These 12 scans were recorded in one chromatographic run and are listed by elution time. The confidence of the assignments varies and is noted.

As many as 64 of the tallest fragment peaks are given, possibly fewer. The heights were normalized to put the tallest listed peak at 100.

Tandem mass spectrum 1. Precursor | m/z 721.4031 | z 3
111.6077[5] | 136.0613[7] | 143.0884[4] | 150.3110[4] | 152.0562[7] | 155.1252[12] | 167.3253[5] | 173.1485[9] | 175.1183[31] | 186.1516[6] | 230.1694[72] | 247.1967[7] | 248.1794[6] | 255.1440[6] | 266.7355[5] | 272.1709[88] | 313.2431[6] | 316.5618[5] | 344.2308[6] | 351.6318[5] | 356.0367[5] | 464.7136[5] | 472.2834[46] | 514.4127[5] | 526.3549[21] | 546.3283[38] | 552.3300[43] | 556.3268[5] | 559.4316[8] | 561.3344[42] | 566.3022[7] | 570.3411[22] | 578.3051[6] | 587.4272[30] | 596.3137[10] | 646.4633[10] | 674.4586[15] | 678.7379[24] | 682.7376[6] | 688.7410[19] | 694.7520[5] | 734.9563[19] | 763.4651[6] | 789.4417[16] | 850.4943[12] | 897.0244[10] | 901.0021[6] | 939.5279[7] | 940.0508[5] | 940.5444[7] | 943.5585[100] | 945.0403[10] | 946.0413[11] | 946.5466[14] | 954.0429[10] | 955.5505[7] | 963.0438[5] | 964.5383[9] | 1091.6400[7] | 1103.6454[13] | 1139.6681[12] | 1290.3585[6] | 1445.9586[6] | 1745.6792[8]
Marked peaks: y1 +R (175.1183) | y2 +P (272.1709) | b1 +[+229.1629]-K[+229.1629] (587.4272) | b2 +S (674.4586) | b5 +PGD (943.5585) | b5++ (472.2834) | b7++ +PA (556.3268) | b8++ +K[+229.1629] (734.9563) | y2-NH3 (255.1440) | y6-H3PO4 (596.3137) | y9-H3PO4++ (561.3344) | b12-H3PO4++ (897.0244) | a1 (559.4316) | a2 (646.4633) | p-H3PO4+++ (688.7410) | internal-PAK[+229.1629] (526.3549) | intact tag (230.1694)
Candidates, best first:
1) [+229.1629]-K[+229.1629]SPGDPAK[+229.1629]PASS[+79.9663]PR: 0.95
Modified residues: a TMT 6/10/11-plex tag on the N-terminus, a TMT 6/10/11-plex tag on K1, a TMT 6/10/11-plex tag on K8 and phosphorylation on S12
From protein: Holliday junction recognition protein (HJURP, Q8NCD3)
Residues: 200-213

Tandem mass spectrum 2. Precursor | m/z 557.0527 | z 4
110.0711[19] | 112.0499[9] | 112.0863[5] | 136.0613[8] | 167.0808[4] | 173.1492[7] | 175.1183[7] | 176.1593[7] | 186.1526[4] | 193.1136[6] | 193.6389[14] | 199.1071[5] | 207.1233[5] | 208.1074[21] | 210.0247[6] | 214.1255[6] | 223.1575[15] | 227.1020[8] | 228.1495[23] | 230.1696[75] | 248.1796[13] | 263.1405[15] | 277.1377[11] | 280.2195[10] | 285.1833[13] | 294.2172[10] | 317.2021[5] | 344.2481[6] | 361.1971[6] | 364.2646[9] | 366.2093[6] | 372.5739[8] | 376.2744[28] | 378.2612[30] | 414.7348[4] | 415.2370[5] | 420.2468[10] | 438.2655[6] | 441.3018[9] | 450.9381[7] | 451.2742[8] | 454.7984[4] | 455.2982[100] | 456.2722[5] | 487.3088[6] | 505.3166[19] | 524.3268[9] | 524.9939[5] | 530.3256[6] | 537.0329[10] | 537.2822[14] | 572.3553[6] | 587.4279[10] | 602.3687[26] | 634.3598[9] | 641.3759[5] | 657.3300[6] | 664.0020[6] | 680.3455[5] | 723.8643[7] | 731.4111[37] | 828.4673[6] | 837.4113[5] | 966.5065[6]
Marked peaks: y1 +K[+229.1629] (376.2744) | y2 +E (505.3166) | y3 +E (634.3598) | y4 +P (731.4111) | y4++ (366.2093) | y5 +P (828.4673) | y5++ (414.7348) | b1 +[+229.1629]-K[+229.1629] (587.4279) | b1++ (294.2172) | b3++ +PA (378.2612) | b5++ +PG (455.2982) | b7++ +PH (572.3553) | y2-H2O (487.3088) | immonium H (110.0711) | intact tag (230.1696)
Candidates, best first:
1) [+229.1629]-K[+229.1629]PAPGPHSS[+79.9663]PPEEK[+229.1629]: 0.80
2) [+229.1629]-K[+229.1629]PAPGPHS[+79.9663]SPPEEK[+229.1629]: 0.20
The fragments leave the site open.
From protein: Paired amphipathic helix protein Sin3b (SIN3B, O75182)
Residues: 732-745

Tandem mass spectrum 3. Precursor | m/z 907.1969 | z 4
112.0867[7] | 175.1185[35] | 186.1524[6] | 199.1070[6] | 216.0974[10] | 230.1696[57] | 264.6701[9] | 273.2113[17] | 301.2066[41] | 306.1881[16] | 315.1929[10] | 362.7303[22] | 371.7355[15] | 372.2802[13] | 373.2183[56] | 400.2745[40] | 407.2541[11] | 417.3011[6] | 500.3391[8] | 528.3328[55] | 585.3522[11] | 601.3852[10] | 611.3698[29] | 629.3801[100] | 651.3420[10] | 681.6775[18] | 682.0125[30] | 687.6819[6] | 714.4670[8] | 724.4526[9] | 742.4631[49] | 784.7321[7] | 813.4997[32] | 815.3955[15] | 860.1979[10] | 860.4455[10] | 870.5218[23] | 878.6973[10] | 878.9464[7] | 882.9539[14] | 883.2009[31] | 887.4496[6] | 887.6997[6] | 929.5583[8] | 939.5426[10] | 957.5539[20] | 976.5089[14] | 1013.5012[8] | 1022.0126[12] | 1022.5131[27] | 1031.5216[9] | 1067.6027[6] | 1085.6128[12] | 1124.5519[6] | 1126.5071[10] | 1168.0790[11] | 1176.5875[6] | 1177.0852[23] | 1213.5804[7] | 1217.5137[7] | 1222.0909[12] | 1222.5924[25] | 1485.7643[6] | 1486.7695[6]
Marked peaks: y1 +R (175.1185) | y3 +PT (373.2183) | b1 +[+229.1629]-A (301.2066) | b2 +V (400.2745) | b3 +Q (528.3328) | b4 +T (629.3801) | b5 +L (742.4631) | b6 +A (813.4997) | b7 +G (870.5218) | b8 +S (957.5539) | b9 +Q (1085.6128) | b13 (1485.7643) | y11-H3PO4 (1217.5137) | y16-H3PO4++ (1022.0126) | y20-H3PO4++ (1222.0909) | b4-H2O (611.3698) | b5-H2O (724.4526) | b8-H2O (939.5426) | b9-H2O (1067.6027) | a1 (273.2113) | a2 (372.2802) | a3 (500.3391) | a4 (601.3852) | a5 (714.4670) | a8 (929.5583) | internal-PT (199.1070) | internal-SQ (216.0974) | immonium R-NH3 (112.0867) | intact tag (230.1696) | y16-H3PO4++ isotope (1022.5131) | y20-H3PO4++ isotope (1222.5924) | b13 isotope (1486.7695)
Candidates, best first:
1) [+229.1629]-AVQTLAGSQPTSDK[+229.1629]PSQRPSESTNC[+57.0215]S[+79.9663]PTR: 0.65
2) [+229.1629]-AVQTLAGSQPTSDK[+229.1629]PSQRPSES[+79.9663]TNC[+57.0215]SPTR: 0.10
3) [+229.1629]-AVQTLAGSQPTSDK[+229.1629]PSQRPSEST[+79.9663]NC[+57.0215]SPTR: 0.05
4) anything else: 0.20
The fragments leave the site open.
From protein: Histone-lysine N-methyltransferase ASH1L (ASH1L, Q9NR48)
Residues: 1656-1684

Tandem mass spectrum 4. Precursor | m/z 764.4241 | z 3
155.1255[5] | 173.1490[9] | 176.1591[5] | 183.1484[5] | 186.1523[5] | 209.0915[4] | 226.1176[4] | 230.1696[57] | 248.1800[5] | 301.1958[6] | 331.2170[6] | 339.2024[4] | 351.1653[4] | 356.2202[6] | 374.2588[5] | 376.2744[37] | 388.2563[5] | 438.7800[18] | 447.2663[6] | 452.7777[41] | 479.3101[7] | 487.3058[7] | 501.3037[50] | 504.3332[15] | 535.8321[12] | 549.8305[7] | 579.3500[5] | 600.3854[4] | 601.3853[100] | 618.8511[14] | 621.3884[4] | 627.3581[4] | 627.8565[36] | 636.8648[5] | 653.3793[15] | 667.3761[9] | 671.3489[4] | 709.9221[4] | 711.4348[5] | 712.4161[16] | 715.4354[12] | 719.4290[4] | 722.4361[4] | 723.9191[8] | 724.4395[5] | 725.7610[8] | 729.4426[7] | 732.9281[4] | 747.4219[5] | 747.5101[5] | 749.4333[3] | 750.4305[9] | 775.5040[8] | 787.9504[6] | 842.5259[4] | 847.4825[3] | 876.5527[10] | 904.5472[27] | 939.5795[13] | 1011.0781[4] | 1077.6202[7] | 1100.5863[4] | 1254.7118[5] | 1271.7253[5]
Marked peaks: y1 +K[+229.1629] (376.2744) | y2 +Q (504.3332) | y3 +P (601.3853) | y3++ (301.1958) | y4 +Q (729.4426) | y5 +L (842.5259) | y6 +P (939.5795) | b1 +[+229.1629]-T (331.2170) | b3 +SK[+229.1629] (775.5040) | b3++ (388.2563) | b4 +E (904.5472) | b4++ (452.7777) | b5++ +P (501.3037) | b6++ +P (549.8305) | y2-NH3 (487.3058) | y4-H2O (711.4348) | y4-NH3 (712.4161) | b8-H3PO4 (1254.7118) | b8-H3PO4++ (627.8565) | b10-H3PO4++ (732.9281) | a3 (747.5101) | a4 (876.5527) | internal-QP (226.1176) | internal-PLQ (339.2024) | intact tag (230.1696)
Candidates, best first:
1) [+229.1629]-TSK[+229.1629]EPPSS[+79.9663]PLQPQK[+229.1629]: 0.80
2) [+229.1629]-TSK[+229.1629]EPPS[+79.9663]SPLQPQK[+229.1629]: 0.15
The fragments leave the site open.
From protein: La-related protein 4B (LARP4B, Q92615)
Residues: 657-670

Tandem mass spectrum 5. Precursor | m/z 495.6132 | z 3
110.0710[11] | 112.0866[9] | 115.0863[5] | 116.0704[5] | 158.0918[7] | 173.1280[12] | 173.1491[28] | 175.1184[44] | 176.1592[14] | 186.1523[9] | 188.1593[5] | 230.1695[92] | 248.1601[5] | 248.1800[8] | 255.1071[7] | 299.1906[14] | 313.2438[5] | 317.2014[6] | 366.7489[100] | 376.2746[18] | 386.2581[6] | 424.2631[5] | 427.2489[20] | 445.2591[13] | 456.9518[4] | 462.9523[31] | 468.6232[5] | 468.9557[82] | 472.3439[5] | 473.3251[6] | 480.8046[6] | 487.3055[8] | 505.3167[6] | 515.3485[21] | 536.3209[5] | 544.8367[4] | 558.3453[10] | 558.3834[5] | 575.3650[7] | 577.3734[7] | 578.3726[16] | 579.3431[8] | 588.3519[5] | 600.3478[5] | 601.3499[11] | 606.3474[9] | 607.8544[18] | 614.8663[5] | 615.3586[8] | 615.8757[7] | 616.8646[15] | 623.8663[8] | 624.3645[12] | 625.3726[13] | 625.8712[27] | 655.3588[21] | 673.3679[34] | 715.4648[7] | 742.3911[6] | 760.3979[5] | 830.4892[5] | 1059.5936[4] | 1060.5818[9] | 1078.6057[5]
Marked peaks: y1 +R (175.1184) | y4++ +SLK[+229.1629] (366.7489) | y5++ +D (424.2631) | y6++ +L (480.8046) | y7++ +Q (544.8367) | y1-NH3 (158.0918) | y2-NH3 (515.3485) | y4-NH3 (715.4648) | y5-NH3 (830.4892) | y7-NH3++ (536.3209) | b2-H3PO4 (427.2489) | b4-H3PO4 (655.3588) | b5-H3PO4 (742.3911) | p-H3PO4+++ (462.9523) | internal-SLK[+229.1629] (558.3834) | immonium R-NH3 (112.0866) | intact tag (230.1695)
Candidates, best first:
1) [+229.1629]-S[+79.9663]QLDSLK[+229.1629]R: 0.95
Modified residues: a TMT 6/10/11-plex tag on the N-terminus, phosphorylation on S1 and a TMT 6/10/11-plex tag on K7
From protein: Phosphatidate phosphatase LPIN1 (LPIN1, Q14693)
Residues: 162-169

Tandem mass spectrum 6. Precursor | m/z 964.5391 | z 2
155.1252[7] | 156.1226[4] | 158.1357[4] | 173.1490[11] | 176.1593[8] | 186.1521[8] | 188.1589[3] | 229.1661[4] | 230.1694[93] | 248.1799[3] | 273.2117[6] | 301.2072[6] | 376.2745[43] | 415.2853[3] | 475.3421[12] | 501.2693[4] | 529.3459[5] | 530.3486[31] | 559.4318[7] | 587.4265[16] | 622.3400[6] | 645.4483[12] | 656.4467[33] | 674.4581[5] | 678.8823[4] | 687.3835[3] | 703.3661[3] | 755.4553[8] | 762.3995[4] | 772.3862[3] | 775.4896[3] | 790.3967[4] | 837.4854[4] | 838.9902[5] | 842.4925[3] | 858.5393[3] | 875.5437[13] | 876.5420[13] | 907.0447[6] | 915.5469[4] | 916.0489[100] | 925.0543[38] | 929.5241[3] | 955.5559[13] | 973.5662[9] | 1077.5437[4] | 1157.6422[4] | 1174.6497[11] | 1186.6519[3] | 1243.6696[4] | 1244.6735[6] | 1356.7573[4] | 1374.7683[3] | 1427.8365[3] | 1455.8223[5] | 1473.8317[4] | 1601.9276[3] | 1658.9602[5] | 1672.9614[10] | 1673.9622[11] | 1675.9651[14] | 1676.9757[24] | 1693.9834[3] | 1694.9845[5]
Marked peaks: y1 +K[+229.1629] (376.2745) | y2 +V (475.3421) | y4 +GL (645.4483) | y6 +TE (875.5437) | y9 +PSD (1174.6497) | b1 +[+229.1629]-K[+229.1629] (587.4265) | y10-H3PO4 (1243.6696) | y10-H3PO4++ (622.3400) | b2-H3PO4 (656.4467) | b5-H3PO4 (955.5559) | a1 (559.4318) | p-H3PO4++ (915.5469) | intact tag (230.1694) | y6 isotope (876.5420) | y10-H3PO4 isotope (1244.6735)
Candidates, best first:
1) [+229.1629]-K[+229.1629]S[+79.9663]PSDTEGLVK[+229.1629]: 0.65
2) [+229.1629]-K[+229.1629]SPSDT[+79.9663]EGLVK[+229.1629]: 0.15
3) [+229.1629]-K[+229.1629]SPS[+79.9663]DTEGLVK[+229.1629]: 0.15
The fragments leave the site open.
From protein: Myelin protein zero-like protein 1 (MPZL1, O95297)
Residues: 218-228

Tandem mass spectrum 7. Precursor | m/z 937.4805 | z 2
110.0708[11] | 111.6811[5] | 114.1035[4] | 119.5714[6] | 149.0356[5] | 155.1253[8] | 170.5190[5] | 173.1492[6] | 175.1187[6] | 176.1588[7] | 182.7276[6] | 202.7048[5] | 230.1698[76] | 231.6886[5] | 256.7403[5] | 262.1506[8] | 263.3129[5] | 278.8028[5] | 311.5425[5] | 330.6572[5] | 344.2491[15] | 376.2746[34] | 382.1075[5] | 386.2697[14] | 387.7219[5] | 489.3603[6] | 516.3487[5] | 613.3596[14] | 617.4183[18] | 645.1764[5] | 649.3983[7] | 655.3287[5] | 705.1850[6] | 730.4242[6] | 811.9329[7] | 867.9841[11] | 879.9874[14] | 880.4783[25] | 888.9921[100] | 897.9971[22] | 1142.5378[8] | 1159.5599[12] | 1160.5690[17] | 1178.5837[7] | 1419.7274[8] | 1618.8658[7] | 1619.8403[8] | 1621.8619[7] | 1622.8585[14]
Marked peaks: y1 +K[+229.1629] (376.2746) | y2 +L (489.3603) | y3 +Q (617.4183) | b1 +[+229.1629]-R (386.2697) | b8 (1142.5378) | b4-H3PO4 (613.3596) | b9-H3PO4 (1159.5599) | a3 (516.3487) | intact tag (230.1698) | b9-H3PO4 isotope (1160.5690)
Candidates, best first:
1) [+229.1629]-RSAS[+79.9663]WGSTDQLK[+229.1629]: 0.45
2) [+229.1629]-RS[+79.9663]ASWGSTDQLK[+229.1629]: 0.20
3) [+229.1629]-RSASWGS[+79.9663]TDQLK[+229.1629]: 0.15
4) [+229.1629]-RSASWGST[+79.9663]DQLK[+229.1629]: 0.15
The fragments leave the site open.
From protein: Protein FAM117B (FAM117B, Q6P1L5)
Residues: 270-281

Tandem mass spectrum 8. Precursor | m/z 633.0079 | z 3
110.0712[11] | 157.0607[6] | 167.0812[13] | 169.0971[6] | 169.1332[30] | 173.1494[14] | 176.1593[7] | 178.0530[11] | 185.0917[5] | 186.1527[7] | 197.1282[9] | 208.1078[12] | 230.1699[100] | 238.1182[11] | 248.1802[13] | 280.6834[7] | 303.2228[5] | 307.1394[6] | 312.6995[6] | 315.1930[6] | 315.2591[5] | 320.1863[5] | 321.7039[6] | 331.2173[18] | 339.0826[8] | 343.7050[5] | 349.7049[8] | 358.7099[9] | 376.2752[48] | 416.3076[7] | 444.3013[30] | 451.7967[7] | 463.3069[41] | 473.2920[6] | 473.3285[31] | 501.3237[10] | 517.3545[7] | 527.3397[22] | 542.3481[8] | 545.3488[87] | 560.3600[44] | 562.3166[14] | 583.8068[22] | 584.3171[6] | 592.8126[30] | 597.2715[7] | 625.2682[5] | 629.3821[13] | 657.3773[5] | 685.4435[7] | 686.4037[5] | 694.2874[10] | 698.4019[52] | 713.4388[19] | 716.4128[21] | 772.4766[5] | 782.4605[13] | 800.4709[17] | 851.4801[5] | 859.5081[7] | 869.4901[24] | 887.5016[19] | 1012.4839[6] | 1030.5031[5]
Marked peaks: y1 +K[+229.1629] (376.2752) | y2 +S (463.3069) | y3 +P (560.3600) | y3++ (280.6834) | b1 +[+229.1629]-T (331.2173) | b2 +L (444.3013) | b3 +T (545.3488) | b5 +PA (713.4388) | b6 +S (800.4709) | b7 +S (887.5016) | y3-H2O (542.3481) | y4-H3PO4 (629.3821) | y4-H3PO4++ (315.1930) | y5-H3PO4 (716.4128) | y5-H3PO4++ (358.7099) | b3-H2O (527.3397) | b6-H2O (782.4605) | b7-H2O (869.4901) | a1 (303.2228) | a2 (416.3076) | a3 (517.3545) | a5 (685.4435) | a6 (772.4766) | a7 (859.5081) | internal-SP-H2O (167.0812) | internal-PA (169.0971) | internal-PV-CO (169.1332) | internal-SP (185.0917) | internal-PV (197.1282) | intact tag (230.1699)
Candidates, best first:
1) [+229.1629]-TLTPASSPVSS[+79.9663]PSK[+229.1629]: 0.98
Modified residues: a TMT 6/10/11-plex tag on the N-terminus, phosphorylation on S11 and a TMT 6/10/11-plex tag on K14
From protein: Fizzy-related protein homolog (FZR1, Q9UM11)
Residues: 30-43

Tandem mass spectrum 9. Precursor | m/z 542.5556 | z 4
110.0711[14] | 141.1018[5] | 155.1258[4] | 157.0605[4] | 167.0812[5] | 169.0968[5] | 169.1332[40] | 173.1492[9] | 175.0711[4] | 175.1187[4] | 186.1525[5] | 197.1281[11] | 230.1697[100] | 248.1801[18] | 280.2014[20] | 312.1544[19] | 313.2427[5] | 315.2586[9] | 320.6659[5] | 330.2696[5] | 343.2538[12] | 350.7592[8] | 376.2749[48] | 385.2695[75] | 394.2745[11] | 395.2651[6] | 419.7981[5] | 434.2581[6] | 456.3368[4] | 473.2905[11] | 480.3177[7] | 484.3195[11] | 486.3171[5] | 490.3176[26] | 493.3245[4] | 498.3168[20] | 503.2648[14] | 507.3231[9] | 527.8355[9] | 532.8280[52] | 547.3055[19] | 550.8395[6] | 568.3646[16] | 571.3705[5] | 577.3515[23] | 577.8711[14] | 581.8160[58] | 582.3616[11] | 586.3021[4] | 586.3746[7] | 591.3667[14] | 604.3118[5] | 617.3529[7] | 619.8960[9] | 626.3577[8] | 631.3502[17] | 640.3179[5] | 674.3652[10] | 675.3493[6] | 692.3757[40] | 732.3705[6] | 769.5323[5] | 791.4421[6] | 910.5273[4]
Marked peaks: y1 +K[+229.1629] (376.2749) | y2 +N (490.3176) | y3 +S (577.3515) | y4 +D (692.3757) | y5 +V (791.4421) | b1 +[+229.1629]-I (343.2538) | b2++ +K[+229.1629] (350.7592) | b3++ +S[+79.9663] (434.2581) | b5++ +PE (547.3055) | y2-NH3 (473.2905) | y4-H2O (674.3652) | y4-NH3 (675.3493) | b3-H3PO4 (769.5323) | b3-H3PO4++ (385.2695) | b5-H3PO4++ (498.3168) | b6-H2O++ (581.8160) | b7-H3PO4++ (591.3667) | b7-H2O++ (631.3502) | a1 (315.2586) | internal-VP-CO (169.1332) | internal-VP (197.1281) | internal-PVD (312.1544) | intact tag (230.1697)
Candidates, best first:
1) [+229.1629]-IK[+229.1629]S[+79.9663]PESVPVDSNK[+229.1629]: 0.99
Modified residues: a TMT 6/10/11-plex tag on the N-terminus, a TMT 6/10/11-plex tag on K2, phosphorylation on S3 and a TMT 6/10/11-plex tag on K13
From protein: ATPase family AAA domain-containing protein 5 (ATAD5, Q96QE3)
Residues: 84-96

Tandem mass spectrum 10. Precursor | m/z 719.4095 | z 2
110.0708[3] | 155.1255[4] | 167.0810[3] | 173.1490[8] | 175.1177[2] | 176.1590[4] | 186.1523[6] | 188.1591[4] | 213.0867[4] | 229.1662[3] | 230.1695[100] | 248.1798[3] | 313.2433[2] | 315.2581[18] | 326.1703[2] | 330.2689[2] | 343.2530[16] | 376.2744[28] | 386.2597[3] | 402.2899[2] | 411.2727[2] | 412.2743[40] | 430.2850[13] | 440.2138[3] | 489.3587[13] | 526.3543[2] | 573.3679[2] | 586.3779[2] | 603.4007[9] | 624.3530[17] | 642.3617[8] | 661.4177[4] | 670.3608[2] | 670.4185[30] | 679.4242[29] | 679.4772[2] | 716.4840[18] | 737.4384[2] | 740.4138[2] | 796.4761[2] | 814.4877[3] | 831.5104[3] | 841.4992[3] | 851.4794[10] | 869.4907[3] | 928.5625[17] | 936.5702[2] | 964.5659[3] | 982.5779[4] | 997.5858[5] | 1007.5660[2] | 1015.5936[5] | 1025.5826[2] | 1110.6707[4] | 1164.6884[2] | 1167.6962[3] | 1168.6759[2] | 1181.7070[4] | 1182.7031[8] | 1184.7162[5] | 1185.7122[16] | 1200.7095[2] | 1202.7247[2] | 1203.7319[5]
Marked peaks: y1 +K[+229.1629] (376.2744) | y2 +I (489.3587) | y3 +N (603.4007) | y4 +L (716.4840) | y5 +D (831.5104) | y6 +P (928.5625) | b1 +[+229.1629]-I (343.2530) | y3-NH3 (586.3779) | y5-NH3 (814.4877) | y7-H3PO4 (997.5858) | b2-H3PO4 (412.2743) | b4-H3PO4 (624.3530) | b5-H3PO4 (737.4384) | b6-H3PO4 (851.4794) | b7-H3PO4 (964.5659) | a1 (315.2581) | p-H3PO4++ (670.4185) | internal-PD (213.0867) | internal-PDL (326.1703) | internal-PDLN (440.2138) | intact tag (230.1695)
Candidates, best first:
1) [+229.1629]-IS[+79.9663]PDLNIK[+229.1629]: 0.99
Modified residues: a TMT 6/10/11-plex tag on the N-terminus, phosphorylation on S2 and a TMT 6/10/11-plex tag on K8
From protein: Cell division cycle-associated protein 2 (CDCA2, Q69YH5)
Residues: 755-762

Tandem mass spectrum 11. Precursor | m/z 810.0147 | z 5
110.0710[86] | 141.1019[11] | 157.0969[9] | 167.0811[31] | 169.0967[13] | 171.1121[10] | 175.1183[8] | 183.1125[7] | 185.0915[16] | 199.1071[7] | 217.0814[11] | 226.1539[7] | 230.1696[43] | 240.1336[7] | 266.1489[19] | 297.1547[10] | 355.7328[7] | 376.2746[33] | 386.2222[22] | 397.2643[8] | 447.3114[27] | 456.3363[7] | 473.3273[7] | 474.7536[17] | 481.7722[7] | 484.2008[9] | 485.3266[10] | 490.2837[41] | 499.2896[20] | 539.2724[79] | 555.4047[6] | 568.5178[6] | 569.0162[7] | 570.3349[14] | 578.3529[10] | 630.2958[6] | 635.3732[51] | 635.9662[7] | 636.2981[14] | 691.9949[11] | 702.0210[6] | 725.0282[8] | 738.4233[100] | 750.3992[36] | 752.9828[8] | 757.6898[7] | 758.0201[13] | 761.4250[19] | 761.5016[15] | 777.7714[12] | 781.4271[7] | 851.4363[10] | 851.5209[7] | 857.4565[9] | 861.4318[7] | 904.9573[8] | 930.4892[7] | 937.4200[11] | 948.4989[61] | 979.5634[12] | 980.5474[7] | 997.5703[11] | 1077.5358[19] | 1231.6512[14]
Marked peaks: y1 +R (175.1183) | y6 (570.3349) | y8 +PA (738.4233) | b2 +[+229.1629]-SS[+79.9663] (484.2008) | b6 (937.4200) | b14+++ (725.0282) | b2-H3PO4 (386.2222) | internal-APA (240.1336) | internal-PAP (266.1489) | immonium H (110.0710) | intact tag (230.1696)
Candidates, best first:
1) [+229.1629]-SS[+79.9663]PQLDPLRK[+229.1629]S[+79.9663]PTM[+15.9949]EQAVQTASAHLPAPAAVGR: 0.20
2) [+229.1629]-SS[+79.9663]PQLDPLRK[+229.1629]SPTM[+15.9949]EQAVQTAS[+79.9663]AHLPAPAAVGR: 0.15
3) [+229.1629]-SS[+79.9663]PQLDPLRK[+229.1629]SPTM[+15.9949]EQAVQT[+79.9663]ASAHLPAPAAVGR: 0.05
4) [+229.1629]-SS[+79.9663]PQLDPLRK[+229.1629]SPT[+79.9663]M[+15.9949]EQAVQTASAHLPAPAAVGR: 0.05
5) anything else: 0.55
The fragments leave the site open.

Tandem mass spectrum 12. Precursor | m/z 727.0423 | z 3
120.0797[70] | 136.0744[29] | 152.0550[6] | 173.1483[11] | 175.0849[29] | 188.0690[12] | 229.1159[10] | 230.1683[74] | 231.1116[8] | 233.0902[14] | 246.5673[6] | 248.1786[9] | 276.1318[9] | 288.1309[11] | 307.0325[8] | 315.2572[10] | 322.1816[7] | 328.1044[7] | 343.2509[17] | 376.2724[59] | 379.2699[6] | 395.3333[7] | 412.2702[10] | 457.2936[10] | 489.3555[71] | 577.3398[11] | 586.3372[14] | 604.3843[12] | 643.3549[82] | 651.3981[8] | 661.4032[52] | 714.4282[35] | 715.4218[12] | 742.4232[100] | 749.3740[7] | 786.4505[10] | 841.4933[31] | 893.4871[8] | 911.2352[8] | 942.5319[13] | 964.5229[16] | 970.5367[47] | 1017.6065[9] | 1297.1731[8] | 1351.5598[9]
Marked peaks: y1 +K[+229.1629] (376.2724) | y2 +L (489.3555) | y3 +D (604.3843) | y4 +G (661.4032) | b1 +[+229.1629]-L (343.2509) | b2 +N (457.2936) | b3 +E (586.3372) | b4 +G (643.3549) | b5 +V (742.4232) | b6 +V (841.4933) | b7 +E (970.5367) | y6-H3PO4 (893.4871) | y7-H3PO4 (964.5229) | a1 (315.2572) | a5 (714.4282) | a7 (942.5319) | internal-VE (229.1159) | immonium F (120.0797) | immonium Y (136.0744) | intact tag (230.1683)
Candidates, best first:
1) [+229.1629]-LNEGVVEFAS[+79.9663]YGDLK[+229.1629]: 0.99
Modified residues: a TMT 6/10/11-plex tag on the N-terminus, phosphorylation on S10 and a TMT 6/10/11-plex tag on K15
From protein: Serine/arginine-rich splicing factor 5 (SRSF5, Q13243)
Residues: 144-158

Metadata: Organism: Homo sapiens. Enzyme: trypsin. Data were collected on Q Exactive.